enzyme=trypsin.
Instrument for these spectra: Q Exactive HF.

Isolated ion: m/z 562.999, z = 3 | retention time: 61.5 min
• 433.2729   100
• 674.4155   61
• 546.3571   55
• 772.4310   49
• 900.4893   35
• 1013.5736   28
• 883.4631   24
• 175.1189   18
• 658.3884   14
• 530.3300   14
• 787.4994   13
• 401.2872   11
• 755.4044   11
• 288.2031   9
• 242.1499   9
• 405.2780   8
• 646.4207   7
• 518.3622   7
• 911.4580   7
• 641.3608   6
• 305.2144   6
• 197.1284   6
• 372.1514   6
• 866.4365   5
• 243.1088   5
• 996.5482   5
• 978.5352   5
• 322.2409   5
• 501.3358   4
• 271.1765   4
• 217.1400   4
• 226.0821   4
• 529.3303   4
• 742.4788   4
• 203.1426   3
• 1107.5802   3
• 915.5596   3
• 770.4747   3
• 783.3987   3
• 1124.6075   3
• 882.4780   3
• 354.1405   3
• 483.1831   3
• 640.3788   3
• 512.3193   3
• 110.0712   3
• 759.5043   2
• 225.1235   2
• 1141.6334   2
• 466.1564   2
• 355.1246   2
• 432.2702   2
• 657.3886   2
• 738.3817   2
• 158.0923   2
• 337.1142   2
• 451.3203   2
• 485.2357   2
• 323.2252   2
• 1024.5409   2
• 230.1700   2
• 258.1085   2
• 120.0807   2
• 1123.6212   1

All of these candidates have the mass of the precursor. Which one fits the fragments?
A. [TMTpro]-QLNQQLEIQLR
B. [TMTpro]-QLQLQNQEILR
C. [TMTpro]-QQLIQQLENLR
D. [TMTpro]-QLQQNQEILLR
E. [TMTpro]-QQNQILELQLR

Best fit: B
b and y ions matched in the spectrum: 6 for A, 14 for B, 9 for C, 8 for D and 4 for E.

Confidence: very strong, 99%
Ions assigned:
| m/z | ion |
|---|---|
| 175.1189 | y1 |
| 288.2031 | y2 |
| 401.2872 | y3 |
| 530.3300 | y4 |
| 658.3884 | y5 |
| 772.4310 | y6 |
| 900.4893 | y7 |
| 1013.5736 | y8 |
| 1141.6334 | y9 |
| 433.2729 | b1 |
| 546.3571 | b2 |
| 674.4155 | b3 |
| 787.4994 | b4 |
| 915.5596 | b5 |
| 158.0923 | y1-NH3 |
| 271.1765 | y2-NH3 |
| 512.3193 | y4-H2O |
| 640.3788 | y5-H2O |
| 641.3608 | y5-NH3 |
| 755.4044 | y6-NH3 |
| 882.4780 | y7-H2O |
| 883.4631 | y7-NH3 |
| 996.5482 | y8-NH3 |
| 1123.6212 | y9-H2O |
| 1124.6075 | y9-NH3 |
| 529.3303 | b2-NH3 |
| 657.3886 | b3-NH3 |
| 770.4747 | b4-NH3 |
| 405.2780 | a1 |
| 518.3622 | a2 |
| 646.4207 | a3 |
| 759.5043 | a4 |
| 242.1499 | int(LQ) |
| 243.1088 | int(QN) |
| 258.1085 | int(QE) |
| 354.1405 | int(NQE-H2O) |
| 372.1514 | int(NQE) |
| 485.2357 | int(NQEI) |
| 305.2144 | cleaved tag |